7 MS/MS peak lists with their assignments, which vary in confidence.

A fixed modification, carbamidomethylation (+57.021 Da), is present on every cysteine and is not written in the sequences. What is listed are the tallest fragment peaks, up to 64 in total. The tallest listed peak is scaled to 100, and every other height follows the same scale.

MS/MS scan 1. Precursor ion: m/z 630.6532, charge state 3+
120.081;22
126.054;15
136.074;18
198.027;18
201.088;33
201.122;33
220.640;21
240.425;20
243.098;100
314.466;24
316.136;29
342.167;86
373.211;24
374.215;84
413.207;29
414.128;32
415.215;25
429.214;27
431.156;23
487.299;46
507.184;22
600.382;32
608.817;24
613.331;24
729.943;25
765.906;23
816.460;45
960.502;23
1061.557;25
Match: [Acetyl]-AEVAEVSTSSASELLAAGR - 0.90
Monoisotopic mass: 1888.9378 Da
Bonds covered: 8 of 18
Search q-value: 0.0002
Precursor neutral mass: 1888.938 Da
Residues the ladder does not order: A1-E2, E5-T8, S9-A11, S12-E13, A16-R19
Annotated peaks: 201.088 (int. AE), 243.098 (b2), 342.167 (b3), 374.215 (y4), 413.207 (b4), 487.299 (y5), 600.382 (y6), 816.460 (y8), 1061.557 (y11)

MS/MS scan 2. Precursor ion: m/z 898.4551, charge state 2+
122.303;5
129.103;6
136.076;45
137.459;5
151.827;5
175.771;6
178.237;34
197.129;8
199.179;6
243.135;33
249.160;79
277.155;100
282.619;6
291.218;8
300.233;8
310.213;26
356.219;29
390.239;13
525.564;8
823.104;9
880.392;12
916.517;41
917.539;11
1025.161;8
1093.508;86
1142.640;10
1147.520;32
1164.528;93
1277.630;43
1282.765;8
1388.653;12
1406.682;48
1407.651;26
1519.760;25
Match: YLLELAGRPQYNNSAS - 0.90
Monoisotopic mass: 1794.8901 Da
Bonds covered: 6 of 15
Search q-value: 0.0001
Precursor neutral mass: 1794.896 Da
Residues the ladder does not order: Y1-L2, G7-R8, P9-S16
Annotated peaks: 136.076 (imm(Y)), 243.135 (int. LE), 249.160 (a2), 277.155 (b2), 356.219 (int. LLE), 390.239 (b3), 880.392 (y8), 916.517 (b8), 1093.508 (y10), 1147.520 (y11-NH3), 1164.528 (y11), 1277.630 (y12), 1388.653 (y13-H2O), 1406.682 (y13), 1519.760 (y14)

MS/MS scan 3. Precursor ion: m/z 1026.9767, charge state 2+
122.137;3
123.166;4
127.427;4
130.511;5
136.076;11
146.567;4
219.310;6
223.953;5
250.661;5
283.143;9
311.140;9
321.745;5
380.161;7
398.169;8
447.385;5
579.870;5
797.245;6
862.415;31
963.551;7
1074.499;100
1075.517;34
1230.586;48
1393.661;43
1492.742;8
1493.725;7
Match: YFSYVYGVPDCATVQQR - 0.90
Monoisotopic mass: 2051.9411 Da
Bonds covered: 7 of 16
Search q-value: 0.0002
Precursor neutral mass: 2051.939 Da
Residues the ladder does not order: Y1-F2, G7-V8, P9-D10, C11-R17
Annotated peaks: 136.076 (imm(Y)), 283.143 (a2), 311.140 (b2), 380.161 (b3-H2O), 398.169 (b3), 862.415 (y7), 1074.499 (y9), 1230.586 (y11), 1393.661 (y12), 1492.742 (y13)

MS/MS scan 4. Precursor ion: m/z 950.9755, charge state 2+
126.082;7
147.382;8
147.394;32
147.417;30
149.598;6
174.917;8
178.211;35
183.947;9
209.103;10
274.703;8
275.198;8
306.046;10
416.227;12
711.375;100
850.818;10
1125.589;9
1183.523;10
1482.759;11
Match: TSMVTQQSLDVPPTPGSR - 0.60
Precursor neutral mass: 1899.936 Da
Annotated peaks: 416.227 (y4), 711.375 (y7), 1125.589 (y11), 1482.759 (y14)

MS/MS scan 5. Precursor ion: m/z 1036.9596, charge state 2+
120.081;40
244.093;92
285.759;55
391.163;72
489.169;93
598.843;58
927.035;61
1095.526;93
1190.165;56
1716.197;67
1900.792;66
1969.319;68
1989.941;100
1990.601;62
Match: QDFPEM[Oxidation]DVSYVNENEIK - 0.60
Precursor neutral mass: 2071.905 Da
Annotated peaks: 120.081 (imm(F)), 244.093 (b2), 391.163 (b3), 489.169 (int. PEM[Oxidation]D), 1095.526 (y9)

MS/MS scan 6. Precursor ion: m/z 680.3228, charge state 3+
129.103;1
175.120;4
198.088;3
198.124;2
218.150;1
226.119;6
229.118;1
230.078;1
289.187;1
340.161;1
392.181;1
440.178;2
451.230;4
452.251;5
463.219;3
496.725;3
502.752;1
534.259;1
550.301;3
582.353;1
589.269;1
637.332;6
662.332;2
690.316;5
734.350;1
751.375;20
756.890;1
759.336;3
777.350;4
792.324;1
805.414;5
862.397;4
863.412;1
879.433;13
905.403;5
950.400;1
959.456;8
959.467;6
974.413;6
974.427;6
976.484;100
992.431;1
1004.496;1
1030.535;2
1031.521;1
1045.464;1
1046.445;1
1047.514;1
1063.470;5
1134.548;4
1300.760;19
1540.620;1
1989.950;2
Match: IPGSSM[Oxidation]TSQSAPQNSVFER - 0.98
Monoisotopic mass: 2037.9426 Da
Bonds covered: 12 of 18
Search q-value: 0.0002
Precursor neutral mass: 2037.947 Da
Residues the ladder does not order: I1-M6, F17-E18
Annotated peaks: 175.120 (y1), 226.119 (y3²⁺), 340.161 (int. PQN), 451.230 (y3), 463.219 (int. SVFE), 550.301 (y4), 589.269 (b6), 637.332 (y5), 690.316 (b7), 734.350 (y6-NH3), 751.375 (y6), 759.336 (b8-H2O), 777.350 (b8), 862.397 (y7-NH3), 879.433 (y7), 905.403 (b9), 959.456 (y8-NH3), 974.427 (b10-H2O), 976.484 (y8), 992.431 (b10), 1045.464 (b11-H2O), 1046.445 (b11-NH3), 1047.514 (y9), 1063.470 (b11), 1134.548 (y10)

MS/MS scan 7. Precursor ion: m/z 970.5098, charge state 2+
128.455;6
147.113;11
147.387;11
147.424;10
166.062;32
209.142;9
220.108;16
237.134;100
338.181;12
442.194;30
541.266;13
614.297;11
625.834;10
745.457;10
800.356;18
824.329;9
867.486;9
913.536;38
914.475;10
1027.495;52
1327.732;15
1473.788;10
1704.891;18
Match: VHTEFGEINPATGDVIIK - 0.90
Monoisotopic mass: 1939.0051 Da
Bonds covered: 8 of 17
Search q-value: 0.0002
Precursor neutral mass: 1939.005 Da
Residues the ladder does not order: V1-H2, G6-E7, I8-N9, P10-A11, T12-I17
Annotated peaks: 147.113 (y1), 209.142 (a2), 237.134 (b2), 338.181 (b3), 442.194 (int. PATGD), 614.297 (b5), 745.457 (y7), 800.356 (b7), 913.536 (y9), 1027.495 (b9), 1473.788 (y14)

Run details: The study covers Spodoptera frugiperda and Trichoplusia ni. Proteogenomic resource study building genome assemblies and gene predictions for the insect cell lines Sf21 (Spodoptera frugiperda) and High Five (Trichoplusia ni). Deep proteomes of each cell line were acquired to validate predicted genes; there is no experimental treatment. Proteins were proteolysed with trypsin. Fragments with a clear isotope pattern were recalculated as singly charged ions.